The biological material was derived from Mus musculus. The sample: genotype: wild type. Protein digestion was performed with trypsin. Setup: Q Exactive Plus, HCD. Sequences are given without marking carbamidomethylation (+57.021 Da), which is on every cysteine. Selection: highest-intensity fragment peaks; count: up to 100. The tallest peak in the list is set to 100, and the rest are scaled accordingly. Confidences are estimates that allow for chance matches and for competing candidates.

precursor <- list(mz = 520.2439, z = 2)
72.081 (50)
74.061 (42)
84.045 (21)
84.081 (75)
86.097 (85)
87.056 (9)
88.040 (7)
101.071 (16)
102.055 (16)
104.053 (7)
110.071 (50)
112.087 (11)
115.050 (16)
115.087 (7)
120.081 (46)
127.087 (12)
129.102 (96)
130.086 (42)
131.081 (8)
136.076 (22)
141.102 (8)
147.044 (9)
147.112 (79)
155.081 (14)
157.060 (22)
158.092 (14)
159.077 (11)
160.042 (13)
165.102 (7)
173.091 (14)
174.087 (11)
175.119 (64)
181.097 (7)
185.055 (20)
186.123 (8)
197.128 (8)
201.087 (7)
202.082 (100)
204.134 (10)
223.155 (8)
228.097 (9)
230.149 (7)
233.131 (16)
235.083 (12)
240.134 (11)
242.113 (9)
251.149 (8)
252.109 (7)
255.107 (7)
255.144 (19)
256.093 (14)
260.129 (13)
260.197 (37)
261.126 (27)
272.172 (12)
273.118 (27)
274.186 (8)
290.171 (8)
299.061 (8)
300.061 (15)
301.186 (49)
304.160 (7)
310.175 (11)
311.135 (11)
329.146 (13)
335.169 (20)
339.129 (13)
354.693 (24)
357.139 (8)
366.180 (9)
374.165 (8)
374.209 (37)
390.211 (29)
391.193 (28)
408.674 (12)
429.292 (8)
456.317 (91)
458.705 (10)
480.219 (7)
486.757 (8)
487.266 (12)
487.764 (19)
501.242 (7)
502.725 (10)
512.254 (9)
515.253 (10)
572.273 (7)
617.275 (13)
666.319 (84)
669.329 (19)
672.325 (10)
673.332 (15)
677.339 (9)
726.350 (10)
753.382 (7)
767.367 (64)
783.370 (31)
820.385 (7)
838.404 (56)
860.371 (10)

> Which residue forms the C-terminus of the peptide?
Arginine [R].

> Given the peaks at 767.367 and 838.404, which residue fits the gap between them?
With a residue mass of 71.037, alanine (A) matches the gap of 71.037.

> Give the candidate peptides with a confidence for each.
#1 SNATFQSER [0.99]

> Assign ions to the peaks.
y1 +R = 175.119, y2 +E = 304.160, y3 +S = 391.193, y4^2 +Q = 260.129, y5 +F = 666.319, y6 +T = 767.367, y7 +A = 838.404, b2 +SN = 202.082, b3 +A = 273.118, b4 +T = 374.165, y1-NH3 = 158.092, y4-H2O = 501.242, y7-H2O = 820.385, b2-NH3 = 185.055, b3-H2O = 255.107, b3-NH3 = 256.093, b4-NH3 = 357.139, a2 = 174.087, immonium T = 74.061, immonium E-H2O = 84.045, immonium N = 87.056, immonium Q = 101.071, immonium E = 102.055, immonium R-NH3 = 112.087, immonium F = 120.081

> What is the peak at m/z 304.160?
The identity of the m/z 304.160 peak is y2: the last 2 residues (ER), charge 1+.

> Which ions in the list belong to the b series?
b2, b3 and b4.

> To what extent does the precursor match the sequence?
By calculation the m/z is 520.2438, which means an error of +0.2 ppm.